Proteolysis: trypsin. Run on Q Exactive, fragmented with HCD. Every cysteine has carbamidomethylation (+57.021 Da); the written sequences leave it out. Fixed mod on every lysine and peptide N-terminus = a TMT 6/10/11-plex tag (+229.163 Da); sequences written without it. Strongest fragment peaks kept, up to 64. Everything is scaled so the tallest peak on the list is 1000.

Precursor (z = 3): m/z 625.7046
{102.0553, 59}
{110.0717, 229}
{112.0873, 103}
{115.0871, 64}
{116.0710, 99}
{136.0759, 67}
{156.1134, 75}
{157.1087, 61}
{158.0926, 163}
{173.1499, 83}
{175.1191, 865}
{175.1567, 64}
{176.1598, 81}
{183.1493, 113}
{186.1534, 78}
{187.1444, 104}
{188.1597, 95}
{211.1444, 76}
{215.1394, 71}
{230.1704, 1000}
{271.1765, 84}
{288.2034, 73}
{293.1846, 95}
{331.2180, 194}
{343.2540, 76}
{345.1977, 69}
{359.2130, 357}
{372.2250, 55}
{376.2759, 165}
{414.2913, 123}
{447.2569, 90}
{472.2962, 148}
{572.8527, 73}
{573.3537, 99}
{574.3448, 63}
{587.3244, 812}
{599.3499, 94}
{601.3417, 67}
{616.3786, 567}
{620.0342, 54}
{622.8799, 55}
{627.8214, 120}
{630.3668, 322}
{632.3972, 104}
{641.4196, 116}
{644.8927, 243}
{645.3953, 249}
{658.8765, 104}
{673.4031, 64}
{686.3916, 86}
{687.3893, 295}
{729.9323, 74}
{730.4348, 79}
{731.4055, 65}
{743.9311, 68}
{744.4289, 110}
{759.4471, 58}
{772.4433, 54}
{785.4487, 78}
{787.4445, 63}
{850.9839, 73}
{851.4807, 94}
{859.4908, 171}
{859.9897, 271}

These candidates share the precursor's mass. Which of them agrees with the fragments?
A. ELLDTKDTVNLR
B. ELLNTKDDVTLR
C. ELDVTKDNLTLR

Candidate C: ELDVTKDNLTLR. Ion matches (b and y): 5 for A, 6 for B and 14 for C.

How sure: high, 99%
Fragment assignments:
- 175.1191: y1
- 288.2034: y2
- 616.3786: y5
- 731.4055: y6
- 644.8927: y9++
- 359.2130: b1
- 472.2962: b2
- 587.3244: b3
- 686.3916: b4
- 787.4445: b5
- 572.8527: b6++
- 630.3668: b7++
- 687.3893: b8++
- 743.9311: b9++
- 157.1087: y1-H2O
- 158.0926: y1-NH3
- 271.1765: y2-NH3
- 372.2250: y3-NH3
- 599.3499: y5-NH3
- 785.4487: b10-H2O++
- 331.2180: a1
- 759.4471: a5
- 620.0342: parent-NH3+++
- 187.1444: int. LT-CO
- 215.1394: int. LT
- 102.0553: imm(E)
- 112.0873: imm(R-NH3)
- 230.1704: tag ion
- 573.3537: b6++ iso1
- 645.3953: y9++ iso1
- 744.4289: b9++ iso1